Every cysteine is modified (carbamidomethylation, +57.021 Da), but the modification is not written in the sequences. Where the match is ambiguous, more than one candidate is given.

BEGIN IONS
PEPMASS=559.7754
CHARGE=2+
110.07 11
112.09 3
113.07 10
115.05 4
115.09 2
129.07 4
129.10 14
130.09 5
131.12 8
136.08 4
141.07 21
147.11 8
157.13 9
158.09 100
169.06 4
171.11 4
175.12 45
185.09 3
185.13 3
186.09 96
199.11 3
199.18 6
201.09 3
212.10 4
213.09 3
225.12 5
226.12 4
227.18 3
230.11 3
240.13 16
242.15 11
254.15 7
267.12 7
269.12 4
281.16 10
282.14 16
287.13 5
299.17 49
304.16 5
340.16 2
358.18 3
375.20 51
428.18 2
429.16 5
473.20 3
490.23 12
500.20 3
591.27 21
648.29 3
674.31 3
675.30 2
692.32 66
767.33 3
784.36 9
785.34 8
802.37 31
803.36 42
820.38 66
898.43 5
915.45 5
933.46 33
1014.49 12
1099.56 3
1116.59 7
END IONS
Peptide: NAIQTTDAER [near certain]
Modifications: none
Elemental formula: C44H75N15O19
Error: -0.1 ppm
Bond coverage: 8 of 9
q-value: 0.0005
Residues whose order the peaks leave open: N1-A2
Explained peaks:
Imm-R-NH3 112.09
int. AI-CO 157.13
a2 158.09
b2-NH3 169.06
y1 175.12
int. AI 185.13
b2 186.09
int. AE 201.09
int. QT-H2O 212.10
int. QT 230.11
int. IQ 242.15
b3-H2O 281.16
b3-NH3 282.14
y2-NH3 287.13
b3 299.17
y2 304.16
y3-NH3 358.18
y3 375.20
y4-NH3 473.20
y4 490.23
y5 591.27
y6-H2O 674.31
y6-NH3 675.30
y6 692.32
y7-H2O 802.37
y7-NH3 803.36
y7 820.38
y8-H2O 915.45
y8 933.46

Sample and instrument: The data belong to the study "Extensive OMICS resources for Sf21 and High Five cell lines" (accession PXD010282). Organisms in this study: Spodoptera frugiperda and Trichoplusia ni. Conditions of this sample: strain: Sf21; material: cells; extract: tryptic peptides, high pH reversed-phase prefractionated; method: MaxQuant Andromeda peak list, HCD FTMS. Proteolytic enzyme: trypsin. Fragments with a clear isotope pattern were recalculated as singly charged ions.